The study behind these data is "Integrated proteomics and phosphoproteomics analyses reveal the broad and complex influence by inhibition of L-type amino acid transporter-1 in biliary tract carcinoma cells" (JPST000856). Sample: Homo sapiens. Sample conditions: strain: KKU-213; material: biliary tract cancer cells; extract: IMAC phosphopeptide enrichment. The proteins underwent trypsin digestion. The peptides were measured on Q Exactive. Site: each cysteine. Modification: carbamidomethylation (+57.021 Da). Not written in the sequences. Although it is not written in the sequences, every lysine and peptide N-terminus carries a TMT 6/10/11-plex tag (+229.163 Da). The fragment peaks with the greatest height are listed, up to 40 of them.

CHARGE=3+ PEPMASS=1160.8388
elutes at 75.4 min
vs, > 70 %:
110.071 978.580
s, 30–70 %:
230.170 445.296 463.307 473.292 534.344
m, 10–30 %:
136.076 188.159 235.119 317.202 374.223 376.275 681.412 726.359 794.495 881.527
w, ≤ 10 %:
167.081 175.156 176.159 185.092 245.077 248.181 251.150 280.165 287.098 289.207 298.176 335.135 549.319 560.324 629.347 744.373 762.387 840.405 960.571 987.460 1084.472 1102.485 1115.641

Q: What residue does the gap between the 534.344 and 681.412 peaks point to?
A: Gap 147.068: phenylalanine (F), residue mass 147.068.

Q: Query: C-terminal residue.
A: Residue: lysine (K).

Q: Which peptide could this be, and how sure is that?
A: SGVSS[Phospho]DNEDDDDEEDGNYLHPSLFASK 0.95

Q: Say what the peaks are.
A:
  110.071 immonium H
  136.076 immonium Y
  167.081 internal-PS-H2O
  185.092 internal-PS
  230.170 whole tag
  235.119 internal-HP
  245.077 internal-ED
  251.150 internal-LH
  280.165 internal-PSL-H2O
  287.098 internal-DGN
  289.207 a1
  298.176 internal-PSL
  317.202 b1
  335.135 internal-GNY
  374.223 b2
  376.275 y1
  445.296 a3
  463.307 y2
  473.292 b3
  534.344 y3
  549.319 y8-H2O++
  560.324 b4
  629.347 b5-H3PO4
  681.412 y4
  744.373 b6-H3PO4
  794.495 y5
  881.527 y6
  960.571 y7-H2O
  978.580 y7
  987.460 b8-H3PO4
  1102.485 b9-H3PO4
  1115.641 y8